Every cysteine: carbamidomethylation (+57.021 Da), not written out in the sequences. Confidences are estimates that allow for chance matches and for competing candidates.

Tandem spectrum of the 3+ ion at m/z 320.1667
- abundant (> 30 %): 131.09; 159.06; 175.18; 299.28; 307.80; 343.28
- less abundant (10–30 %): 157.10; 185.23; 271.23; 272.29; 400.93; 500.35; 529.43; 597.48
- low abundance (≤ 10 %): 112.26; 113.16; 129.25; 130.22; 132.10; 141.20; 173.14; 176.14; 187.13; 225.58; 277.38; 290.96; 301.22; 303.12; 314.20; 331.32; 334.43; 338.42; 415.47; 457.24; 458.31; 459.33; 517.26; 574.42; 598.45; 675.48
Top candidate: SADAPWRR
Probability: 0.99
Modified residues: none | Elemental formula: C41H63N15O12 | Monoisotopic mass: 957.4781 Da | Backbone bonds with an ion: 6 of 7 | Precursor neutral mass: 957.478 Da
Marked peaks: y1 +R = 175.18, y2 +R = 331.32, y3 +W = 517.26, y4^2+ +P = 307.80, y5^2+ +A = 343.28, y6^2+ +D = 400.93, b4^2+ = 173.14, y1-18 = 157.10, y3-17 = 500.35, b2-18 = 141.20, a2 = 131.09

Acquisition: Biological source: Methylorubrum extorquens PA1. Conditions of this sample: strain: PA1; material: bacterial cells. Digestion protease: trypsin. Instrument: Orbitrap Fusion; fragmentation: HCD. Expect fragment mass errors of up to 0.5 m/z.